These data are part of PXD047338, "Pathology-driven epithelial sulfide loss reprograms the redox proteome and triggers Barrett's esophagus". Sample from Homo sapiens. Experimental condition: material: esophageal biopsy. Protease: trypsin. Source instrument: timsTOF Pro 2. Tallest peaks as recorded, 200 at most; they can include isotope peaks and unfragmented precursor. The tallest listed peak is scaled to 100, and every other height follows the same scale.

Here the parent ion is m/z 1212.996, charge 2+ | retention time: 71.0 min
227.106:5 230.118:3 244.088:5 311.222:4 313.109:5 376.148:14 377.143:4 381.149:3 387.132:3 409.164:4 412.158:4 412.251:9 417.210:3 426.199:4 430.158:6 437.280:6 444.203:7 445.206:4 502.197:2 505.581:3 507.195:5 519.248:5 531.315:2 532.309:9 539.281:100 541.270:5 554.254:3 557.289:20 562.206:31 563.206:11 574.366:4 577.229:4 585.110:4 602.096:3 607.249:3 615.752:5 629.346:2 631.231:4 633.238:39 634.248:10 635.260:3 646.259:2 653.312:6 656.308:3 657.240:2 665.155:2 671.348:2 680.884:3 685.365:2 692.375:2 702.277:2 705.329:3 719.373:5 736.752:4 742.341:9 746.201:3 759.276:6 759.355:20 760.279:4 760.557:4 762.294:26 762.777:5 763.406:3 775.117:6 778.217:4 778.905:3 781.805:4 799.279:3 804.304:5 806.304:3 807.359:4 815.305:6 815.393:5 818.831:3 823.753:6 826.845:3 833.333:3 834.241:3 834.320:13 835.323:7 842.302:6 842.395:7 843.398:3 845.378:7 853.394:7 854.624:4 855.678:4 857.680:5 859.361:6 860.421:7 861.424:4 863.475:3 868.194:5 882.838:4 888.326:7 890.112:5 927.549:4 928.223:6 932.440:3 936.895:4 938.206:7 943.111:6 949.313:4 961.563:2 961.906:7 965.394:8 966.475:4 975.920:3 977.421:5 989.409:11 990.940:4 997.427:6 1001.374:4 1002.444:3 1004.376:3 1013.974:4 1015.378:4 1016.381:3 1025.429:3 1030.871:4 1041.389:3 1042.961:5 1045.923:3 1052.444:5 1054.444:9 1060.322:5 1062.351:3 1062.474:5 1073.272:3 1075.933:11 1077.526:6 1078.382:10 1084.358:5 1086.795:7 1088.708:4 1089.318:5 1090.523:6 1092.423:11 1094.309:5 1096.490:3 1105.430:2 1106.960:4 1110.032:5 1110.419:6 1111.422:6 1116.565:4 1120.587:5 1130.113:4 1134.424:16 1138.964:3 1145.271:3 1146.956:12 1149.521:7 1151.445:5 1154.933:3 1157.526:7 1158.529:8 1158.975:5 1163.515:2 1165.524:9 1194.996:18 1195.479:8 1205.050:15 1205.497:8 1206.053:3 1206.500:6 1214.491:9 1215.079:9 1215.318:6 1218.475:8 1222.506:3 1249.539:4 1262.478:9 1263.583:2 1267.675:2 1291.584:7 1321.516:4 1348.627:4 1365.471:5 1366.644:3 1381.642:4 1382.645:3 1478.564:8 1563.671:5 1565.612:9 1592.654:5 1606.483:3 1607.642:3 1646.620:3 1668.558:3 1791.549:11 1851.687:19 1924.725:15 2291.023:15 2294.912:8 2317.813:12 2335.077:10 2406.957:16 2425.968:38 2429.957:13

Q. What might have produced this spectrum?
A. DNLTLW[Oxidation]TSDTQGDEAEAGEGGEN
Probability correct: 90%
Other contenders: none in contention

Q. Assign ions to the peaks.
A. y2-H2O 244.088, y4 376.148, b4-H2O 426.199, int QGDE 430.158, b4 444.203, b5-H2O 539.281, b5 557.289, y6 562.206, y6 isotope 563.206, y7 633.238, b6-NH3 742.341, b6 759.355, y8 762.294, y9-H2O 815.305, y9 833.333, b7-H2O 842.395, b7-H2O isotope 843.398, b7 860.421, b7 isotope 861.424, b9 1062.474, y12 1134.424, b10 1163.515, y13 1262.478, a11 1263.583, b11 1291.584, b12 1348.627, y15 1478.564, y16 1565.612, b14 1592.654, y18-NH3 1851.687